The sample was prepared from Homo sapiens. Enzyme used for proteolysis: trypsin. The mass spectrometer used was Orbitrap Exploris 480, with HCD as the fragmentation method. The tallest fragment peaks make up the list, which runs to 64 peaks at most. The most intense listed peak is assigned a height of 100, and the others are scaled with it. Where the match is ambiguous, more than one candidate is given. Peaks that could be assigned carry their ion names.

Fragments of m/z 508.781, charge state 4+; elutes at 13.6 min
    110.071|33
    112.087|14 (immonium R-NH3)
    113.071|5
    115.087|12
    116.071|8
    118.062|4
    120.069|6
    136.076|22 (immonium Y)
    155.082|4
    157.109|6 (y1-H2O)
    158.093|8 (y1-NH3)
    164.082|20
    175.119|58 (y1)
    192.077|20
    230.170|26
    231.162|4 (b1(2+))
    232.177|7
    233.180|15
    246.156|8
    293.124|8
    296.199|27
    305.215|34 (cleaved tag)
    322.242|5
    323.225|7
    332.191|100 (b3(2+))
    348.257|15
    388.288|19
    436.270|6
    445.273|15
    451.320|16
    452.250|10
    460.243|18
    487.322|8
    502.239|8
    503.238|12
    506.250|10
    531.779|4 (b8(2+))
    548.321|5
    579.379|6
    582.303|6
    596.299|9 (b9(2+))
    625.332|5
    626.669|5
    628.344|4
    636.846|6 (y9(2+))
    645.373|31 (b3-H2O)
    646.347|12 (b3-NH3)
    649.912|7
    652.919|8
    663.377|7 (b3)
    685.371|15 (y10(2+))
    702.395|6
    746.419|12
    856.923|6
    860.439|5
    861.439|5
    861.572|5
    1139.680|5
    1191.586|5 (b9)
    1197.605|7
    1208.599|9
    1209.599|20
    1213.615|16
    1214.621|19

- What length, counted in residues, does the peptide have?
  Residue count: 13.

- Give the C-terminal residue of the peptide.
  Arginine, written R.

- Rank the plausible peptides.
  (tmtpro)-RSDPGTSGEAYK(tmtpro)R
Confidence: 0.99

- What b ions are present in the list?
  b1, b3, b8 and b9.

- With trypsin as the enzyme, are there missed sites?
  2 skipped, after R1 and K12.

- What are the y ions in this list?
  y1, y9 and y10.